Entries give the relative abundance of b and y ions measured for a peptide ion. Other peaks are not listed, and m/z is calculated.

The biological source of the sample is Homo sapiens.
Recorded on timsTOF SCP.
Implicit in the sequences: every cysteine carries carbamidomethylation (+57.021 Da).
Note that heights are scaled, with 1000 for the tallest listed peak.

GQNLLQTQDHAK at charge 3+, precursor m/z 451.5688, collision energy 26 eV
(300.130 : 221)[b3] (355.209 : 438)[y3] (414.204 : 1000)[y7++]
(470.236 : 228)[y4] (470.746 : 348)[y8++] (526.298 : 131)[b5]
(584.309 : 459)[y10++] (598.294 : 404)[y5] (699.342 : 210)[y6]
(827.401 : 266)[y7] (940.485 : 190)[y8]

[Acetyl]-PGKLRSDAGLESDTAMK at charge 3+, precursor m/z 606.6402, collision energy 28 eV
(278.153 : 542)[y2] (325.187 : 825)[b3] (349.190 : 458)[y3]
(398.719 : 994)[b7++] (434.238 : 536)[b8++] (450.238 : 355)[y4]
(462.749 : 946)[b9++] (519.291 : 1000)[b10++] (565.265 : 259)[y5]
(583.812 : 819)[b11++] (652.297 : 807)[y6] (684.841 : 699)[b13++]
(735.365 : 621)[b14++] (747.367 : 639)[y14++] (770.884 : 361)[b15++]
(781.340 : 590)[y7] (796.431 : 518)[b7] (836.404 : 621)[b16++]
(867.468 : 211)[b8] (894.424 : 223)[y8] (924.490 : 295)[b9]
(951.445 : 331)[y9] (1022.482 : 133)[y10] (1037.574 : 524)[b10]
(1166.616 : 199)[b11]

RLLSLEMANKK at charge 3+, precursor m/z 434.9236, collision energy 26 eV
(270.192 : 332)[b2] (275.208 : 270)[y2] (296.168 : 312)[y5++]
(356.721 : 350)[b6++] (383.277 : 436)[b3] (389.251 : 291)[y3]
(417.231 : 205)[y7++] (422.241 : 362)[b7++] (460.288 : 430)[y4]
(470.309 : 1000)[b4] (583.393 : 300)[b5] (591.328 : 552)[y5]
(712.435 : 416)[b6] (720.371 : 196)[y6] (833.455 : 234)[y7]
(843.476 : 101)[b7] (1028.556 : 151)[b9]

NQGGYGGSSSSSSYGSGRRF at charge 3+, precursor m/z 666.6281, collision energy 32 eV
(243.109 : 85)[b2] (300.130 : 99)[b3] (322.187 : 54)[y2]
(357.152 : 112)[b4] (421.717 : 73)[y7++] (465.233 : 68)[y8++]
(508.749 : 62)[y9++] (520.215 : 58)[b5] (535.310 : 57)[y4]
(552.265 : 132)[y10++] (577.237 : 54)[b6] (595.781 : 60)[y11++]
(639.297 : 135)[y12++] (682.813 : 117)[y13++] (711.324 : 202)[y14++]
(739.835 : 555)[y15++] (808.322 : 33)[b9] (821.366 : 122)[y16++]
(849.877 : 235)[y17++] (878.388 : 1000)[y18++] (929.459 : 35)[y8]
(942.417 : 45)[y19++] (982.386 : 41)[b11] (1016.491 : 34)[y9]
(1103.523 : 52)[y10]